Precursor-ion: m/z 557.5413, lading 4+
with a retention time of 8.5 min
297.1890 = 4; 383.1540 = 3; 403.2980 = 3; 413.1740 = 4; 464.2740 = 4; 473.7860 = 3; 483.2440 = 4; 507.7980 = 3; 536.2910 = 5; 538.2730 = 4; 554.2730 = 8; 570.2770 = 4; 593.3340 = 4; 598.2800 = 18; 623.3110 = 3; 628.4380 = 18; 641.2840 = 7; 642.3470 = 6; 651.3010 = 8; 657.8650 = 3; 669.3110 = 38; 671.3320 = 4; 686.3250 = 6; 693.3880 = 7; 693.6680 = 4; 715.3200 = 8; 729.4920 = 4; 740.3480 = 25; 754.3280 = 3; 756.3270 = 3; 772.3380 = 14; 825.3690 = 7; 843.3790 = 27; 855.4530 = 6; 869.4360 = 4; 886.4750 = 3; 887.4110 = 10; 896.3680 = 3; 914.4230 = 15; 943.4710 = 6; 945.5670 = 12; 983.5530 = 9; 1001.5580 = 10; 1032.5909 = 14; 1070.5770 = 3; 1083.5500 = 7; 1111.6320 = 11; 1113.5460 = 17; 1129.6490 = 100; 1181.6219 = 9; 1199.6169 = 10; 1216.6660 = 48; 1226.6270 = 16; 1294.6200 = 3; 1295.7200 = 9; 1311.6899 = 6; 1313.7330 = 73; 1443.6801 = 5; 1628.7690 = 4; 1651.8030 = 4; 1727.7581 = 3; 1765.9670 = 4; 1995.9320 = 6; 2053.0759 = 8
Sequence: SSPKAEDGAAPSPSSETPKKKK, 99%
Modified residues: none
Elemental formula: C94H159N27O35
Precursor mass error: -5.9 ppm
Bond coverage: 12 of 21
Order taken from the database: P3-D7, S15-E16, P18-K19
Annotation:
  297.1890 internal PKA
  403.2980 y3
  464.2740 y8-H2O(2+)
  507.7980 y9-H2O(2+)
  598.2800 b13(2+)
  628.4380 y5
  715.3200 b7
  729.4920 y6
  754.3280 b8-H2O
  772.3380 b8
  825.3690 b9-H2O
  843.3790 b9
  914.4230 b10
  945.5670 y8
  1032.5909 y9
  1111.6320 y10-H2O
  1129.6490 y10
  1216.6660 y11
  1295.7200 y12-H2O
  1313.7330 y12
  2053.0759 y20

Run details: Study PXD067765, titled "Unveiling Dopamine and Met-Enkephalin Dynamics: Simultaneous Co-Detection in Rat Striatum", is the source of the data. Taxonomy: Rattus norvegicus. Conditions of this sample: material: striatal slice releasate; extract: C18 microbead capture. Take into account that no protease digestion was applied to these peptides. The measurements were made on timsTOF Pro 2.